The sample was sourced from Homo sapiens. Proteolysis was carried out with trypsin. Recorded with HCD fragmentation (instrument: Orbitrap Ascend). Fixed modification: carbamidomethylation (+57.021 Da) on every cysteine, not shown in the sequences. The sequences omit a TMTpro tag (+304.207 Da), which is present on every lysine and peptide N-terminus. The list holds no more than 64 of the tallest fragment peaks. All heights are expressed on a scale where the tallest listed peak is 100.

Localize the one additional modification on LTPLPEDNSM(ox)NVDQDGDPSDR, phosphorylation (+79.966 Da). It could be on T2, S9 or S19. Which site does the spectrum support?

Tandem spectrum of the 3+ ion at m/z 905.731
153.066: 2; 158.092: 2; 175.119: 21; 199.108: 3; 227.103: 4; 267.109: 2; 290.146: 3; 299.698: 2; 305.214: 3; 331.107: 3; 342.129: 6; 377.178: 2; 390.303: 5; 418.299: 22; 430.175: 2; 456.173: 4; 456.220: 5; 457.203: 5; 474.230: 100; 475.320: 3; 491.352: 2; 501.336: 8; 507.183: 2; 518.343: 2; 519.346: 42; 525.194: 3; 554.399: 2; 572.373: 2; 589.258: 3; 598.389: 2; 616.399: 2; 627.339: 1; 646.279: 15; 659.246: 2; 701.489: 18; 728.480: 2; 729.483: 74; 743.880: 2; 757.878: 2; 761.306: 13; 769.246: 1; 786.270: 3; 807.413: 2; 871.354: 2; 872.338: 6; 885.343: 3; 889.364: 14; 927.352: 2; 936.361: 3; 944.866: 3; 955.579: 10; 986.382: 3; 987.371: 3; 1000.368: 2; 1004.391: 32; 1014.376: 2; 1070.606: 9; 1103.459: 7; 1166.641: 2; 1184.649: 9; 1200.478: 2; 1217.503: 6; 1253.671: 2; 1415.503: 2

There is a fit between b2 at 519.346, b4 at 729.483 and b6 at 955.579 and S9, and none between b2 at 519.346, b4 at 729.483 and b6 at 955.579 and T2. The observation of y4 at 474.230, y6 at 646.279 and y9 at 1004.391 is consistent with S9 and inconsistent with S19. The site is S9: LTPLPEDNS(ph)M(ox)NVDQDGDPSDR.

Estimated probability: 99%
Fragment assignments: 175.119 [y1], 290.146 [y2], 377.178 [y3], 474.230 [y4], 589.258 [y5], 646.279 [y6], 761.306 [y7], 889.364 [y8], 1004.391 [y9], 1103.459 [y10], 1217.503 [y11], 418.299 [b1], 519.346 [b2], 616.399 [b3], 729.483 [b4], 955.579 [b6], 1070.606 [b7], 1184.649 [b8], 158.092 [y1-NH3], 456.220 [y4-H2O], 457.203 [y4-NH3], 871.354 [y8-H2O], 872.338 [y8-NH3], 986.382 [y9-H2O], 987.371 [y9-NH3], 1200.478 [y11-NH3], 944.866 [y17-H3PO4 2+], 501.336 [b2-H2O], 598.389 [b3-H2O], 1166.641 [b8-H2O], 1253.671 [b9-H3PO4], 390.303 [a1], 491.352 [a2], 701.489 [a4], 199.108 [TP internal], 227.103 [PE internal], 342.129 [PED internal], 456.173 [PEDN internal], 305.214 [intact tag]